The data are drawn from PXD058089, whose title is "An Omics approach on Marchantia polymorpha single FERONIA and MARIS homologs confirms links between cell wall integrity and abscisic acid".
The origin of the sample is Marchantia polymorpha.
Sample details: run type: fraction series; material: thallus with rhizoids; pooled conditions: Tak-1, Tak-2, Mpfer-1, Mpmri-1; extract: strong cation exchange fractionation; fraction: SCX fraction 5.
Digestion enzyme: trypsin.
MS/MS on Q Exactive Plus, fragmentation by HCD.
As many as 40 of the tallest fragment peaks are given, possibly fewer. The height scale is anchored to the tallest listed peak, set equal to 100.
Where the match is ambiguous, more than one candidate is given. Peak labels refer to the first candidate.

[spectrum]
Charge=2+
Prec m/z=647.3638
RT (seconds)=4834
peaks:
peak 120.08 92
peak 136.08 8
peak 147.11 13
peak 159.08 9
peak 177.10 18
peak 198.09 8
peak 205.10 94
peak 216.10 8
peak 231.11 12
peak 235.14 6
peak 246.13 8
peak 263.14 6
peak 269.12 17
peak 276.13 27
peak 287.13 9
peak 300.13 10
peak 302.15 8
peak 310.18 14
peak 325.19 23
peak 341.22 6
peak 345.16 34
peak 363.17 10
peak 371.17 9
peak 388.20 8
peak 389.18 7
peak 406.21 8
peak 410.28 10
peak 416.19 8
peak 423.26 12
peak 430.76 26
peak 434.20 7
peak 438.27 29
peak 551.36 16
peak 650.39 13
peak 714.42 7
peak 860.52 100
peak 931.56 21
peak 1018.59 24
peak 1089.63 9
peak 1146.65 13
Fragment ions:
147.11  y1 +K
310.18  y2 +Y
423.26  y3 +L
650.39  y5 +NI
860.52  y7 +PI
430.76  y7²⁺
931.56  y8 +A
1018.59  y9 +S
1089.63  y10 +A
1146.65  y11 +G
205.10  b2 +FG
276.13  b3 +A
363.17  b4 +S
434.20  b5 +A
345.16  b4-H2O
416.19  b5-H2O
177.10  a2
406.21  a5
159.08  internal AS
198.09  internal GAS-H2O
216.10  internal GAS
287.13  internal GASA
325.19  internal PIN
341.22  internal INI
438.27  internal PINI
551.36  internal PINIL
714.42  internal PINILY
120.08  imm F
136.08  imm Y
Suggested sequence: FGASAPINILYK (prob. 99%)
Modified residues: none; Formula: C62H96N14O16; Theoretical neutral mass: 1292.7129 Da; Mass error: +0.1 ppm; Share of listed intensity explained: 87%; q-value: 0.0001